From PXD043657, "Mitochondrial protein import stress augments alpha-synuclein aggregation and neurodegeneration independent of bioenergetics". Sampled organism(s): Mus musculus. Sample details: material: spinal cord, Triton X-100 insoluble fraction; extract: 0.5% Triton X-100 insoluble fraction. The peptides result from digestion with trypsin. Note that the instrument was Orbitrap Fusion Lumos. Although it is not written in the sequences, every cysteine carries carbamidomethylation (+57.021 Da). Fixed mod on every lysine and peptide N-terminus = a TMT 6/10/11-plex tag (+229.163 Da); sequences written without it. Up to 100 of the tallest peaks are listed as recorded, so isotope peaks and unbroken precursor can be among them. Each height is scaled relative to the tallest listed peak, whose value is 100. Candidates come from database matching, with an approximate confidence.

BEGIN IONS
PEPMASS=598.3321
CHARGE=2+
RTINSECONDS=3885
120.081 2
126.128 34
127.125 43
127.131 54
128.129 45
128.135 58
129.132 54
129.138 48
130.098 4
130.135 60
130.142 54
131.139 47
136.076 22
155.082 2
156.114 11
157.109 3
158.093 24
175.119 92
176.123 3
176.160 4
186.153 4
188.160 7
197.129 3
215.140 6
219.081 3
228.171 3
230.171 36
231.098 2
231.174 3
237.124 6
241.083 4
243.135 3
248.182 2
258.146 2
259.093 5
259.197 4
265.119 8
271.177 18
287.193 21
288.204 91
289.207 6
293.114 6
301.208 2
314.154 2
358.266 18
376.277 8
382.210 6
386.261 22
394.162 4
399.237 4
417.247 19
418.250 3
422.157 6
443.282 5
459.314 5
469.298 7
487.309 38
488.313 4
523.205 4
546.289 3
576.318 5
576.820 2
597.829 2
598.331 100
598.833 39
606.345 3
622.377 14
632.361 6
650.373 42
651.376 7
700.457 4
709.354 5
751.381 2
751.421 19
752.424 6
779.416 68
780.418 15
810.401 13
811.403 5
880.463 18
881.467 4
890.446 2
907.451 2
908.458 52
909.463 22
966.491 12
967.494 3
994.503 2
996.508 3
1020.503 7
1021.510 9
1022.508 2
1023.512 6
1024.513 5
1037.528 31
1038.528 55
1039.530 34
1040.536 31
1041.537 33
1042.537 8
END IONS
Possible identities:
1) GVTYEELR (99%)
Calculated mass: 1194.6447 Da
Mass error: +4.1 ppm
Explained intensity: 81%
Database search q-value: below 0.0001
From protein: OCIA domain-containing protein 1 (Ociad1, Q9CRD0)
Order taken from the database: none
Fragment matches: 598.33 precursor²⁺, 175.12 y1, 288.20 y2, 779.42 b5, 130.14 reporter, 128.14 reporter, 130.14 reporter, 129.13 reporter, 127.13 reporter, 908.46 b6, 129.14 reporter, 131.14 reporter, 128.13 reporter, 127.13 reporter, 650.37 b4, 598.83 precursor²⁺ iso1, 487.31 b3, 230.17 cleaved tag, 126.13 reporter, 158.09 y1-NH3, 386.26 b2, 909.46 b6 iso1, 136.08 Imm-Y, 287.19 b1, 751.42 a5, 417.25 y3, 271.18 y2-NH3, 880.46 a6, 358.27 a2, 780.42 b5 iso1, 622.38 a4, 810.40 y6, 265.12 internal TY, 469.30 b3-H2O, 651.38 b4 iso1, 215.14 internal EL-CO, 289.21 y2 iso1, 237.12 internal TY-CO, 293.11 internal YE, 752.42 a5 iso1, 632.36 b4-H2O, 422.16 internal YEE, 709.35 y5, 459.31 a3, 259.09 internal EE, 811.40 y6 iso1, 488.31 b3 iso1, 399.24 y3-H2O, 241.08 internal EE-H2O, 394.16 internal TYE, 259.20 a1, 881.47 a6 iso1, 523.21 internal TYEE, 231.17 cleaved tag iso1, 546.29 y4, 418.25 y3 iso1, 157.11 y1-H2O, 176.12 y1 iso1, 243.14 internal EL, 231.10 internal EE-CO, 890.45 b6-H2O